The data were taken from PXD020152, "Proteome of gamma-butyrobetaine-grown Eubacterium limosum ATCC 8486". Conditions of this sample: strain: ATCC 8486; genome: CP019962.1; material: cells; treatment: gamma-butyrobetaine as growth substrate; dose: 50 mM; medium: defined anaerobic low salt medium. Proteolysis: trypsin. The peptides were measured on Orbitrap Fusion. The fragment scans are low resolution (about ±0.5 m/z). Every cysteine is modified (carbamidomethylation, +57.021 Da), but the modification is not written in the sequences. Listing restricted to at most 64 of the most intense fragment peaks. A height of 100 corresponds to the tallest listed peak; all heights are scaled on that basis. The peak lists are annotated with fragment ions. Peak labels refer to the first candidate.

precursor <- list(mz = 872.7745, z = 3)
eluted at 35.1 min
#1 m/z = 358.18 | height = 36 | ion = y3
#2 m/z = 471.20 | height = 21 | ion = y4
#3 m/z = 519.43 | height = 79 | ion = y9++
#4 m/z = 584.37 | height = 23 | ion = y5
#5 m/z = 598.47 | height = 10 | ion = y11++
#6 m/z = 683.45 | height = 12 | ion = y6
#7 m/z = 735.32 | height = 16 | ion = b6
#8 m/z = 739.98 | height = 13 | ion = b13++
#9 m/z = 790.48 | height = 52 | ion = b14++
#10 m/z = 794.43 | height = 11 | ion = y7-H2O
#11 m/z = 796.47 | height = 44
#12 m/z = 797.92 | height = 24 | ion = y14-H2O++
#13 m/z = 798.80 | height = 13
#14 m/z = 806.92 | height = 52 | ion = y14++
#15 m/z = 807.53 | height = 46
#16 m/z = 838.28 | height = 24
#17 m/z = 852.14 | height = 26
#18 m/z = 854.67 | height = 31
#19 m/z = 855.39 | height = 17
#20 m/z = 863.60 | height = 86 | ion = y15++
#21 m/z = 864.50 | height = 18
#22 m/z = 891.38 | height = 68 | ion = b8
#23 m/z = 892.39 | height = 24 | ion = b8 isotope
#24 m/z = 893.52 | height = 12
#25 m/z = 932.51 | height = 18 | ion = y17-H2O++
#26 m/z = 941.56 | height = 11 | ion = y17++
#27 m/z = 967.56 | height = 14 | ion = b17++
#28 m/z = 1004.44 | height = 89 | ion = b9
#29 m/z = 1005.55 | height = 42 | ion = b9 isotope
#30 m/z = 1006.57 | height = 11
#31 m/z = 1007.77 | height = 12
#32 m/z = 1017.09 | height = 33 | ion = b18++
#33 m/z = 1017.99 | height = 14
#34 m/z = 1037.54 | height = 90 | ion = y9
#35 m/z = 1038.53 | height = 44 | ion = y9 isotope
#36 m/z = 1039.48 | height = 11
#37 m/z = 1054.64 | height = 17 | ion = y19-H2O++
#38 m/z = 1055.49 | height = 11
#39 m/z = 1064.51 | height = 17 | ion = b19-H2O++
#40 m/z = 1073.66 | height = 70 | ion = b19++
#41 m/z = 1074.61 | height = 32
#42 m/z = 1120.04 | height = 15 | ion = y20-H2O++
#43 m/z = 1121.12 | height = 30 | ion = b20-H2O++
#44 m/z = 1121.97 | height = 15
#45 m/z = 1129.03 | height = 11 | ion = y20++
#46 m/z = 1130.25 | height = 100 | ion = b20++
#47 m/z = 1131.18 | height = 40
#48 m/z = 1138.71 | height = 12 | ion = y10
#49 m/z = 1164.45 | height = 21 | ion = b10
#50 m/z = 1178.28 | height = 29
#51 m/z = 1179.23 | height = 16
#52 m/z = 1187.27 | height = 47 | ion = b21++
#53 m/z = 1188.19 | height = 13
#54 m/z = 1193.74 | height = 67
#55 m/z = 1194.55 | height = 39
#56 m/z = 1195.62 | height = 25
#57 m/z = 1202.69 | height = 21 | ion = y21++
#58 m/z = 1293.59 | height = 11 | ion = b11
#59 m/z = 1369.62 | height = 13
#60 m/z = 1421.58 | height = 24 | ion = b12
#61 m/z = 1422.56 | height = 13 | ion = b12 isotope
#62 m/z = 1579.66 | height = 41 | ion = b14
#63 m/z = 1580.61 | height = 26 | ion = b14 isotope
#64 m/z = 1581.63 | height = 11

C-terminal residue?
It is lysine (K).

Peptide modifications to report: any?
None to report.

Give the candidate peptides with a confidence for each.
#1 VIFMDEGVICEQGTPQEVILNPK, 99%

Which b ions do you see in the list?
b6, b8, b9, b10, b11, b12, b13, b14, b17, b18, b19, b20 and b21.

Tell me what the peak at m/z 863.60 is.
That's y15++ at m/z 863.60, in other words the last 15 residues (ICEQGTPQEVILNPK), charge 2+.

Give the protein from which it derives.
Amino acid ABC transporter ATP-binding protein (PTZ04_02140, A0ABT5UJH8), residues 218 to 240; the same sequence is also encoded elsewhere (other genes: 1).

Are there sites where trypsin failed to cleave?
Missed sites: 0.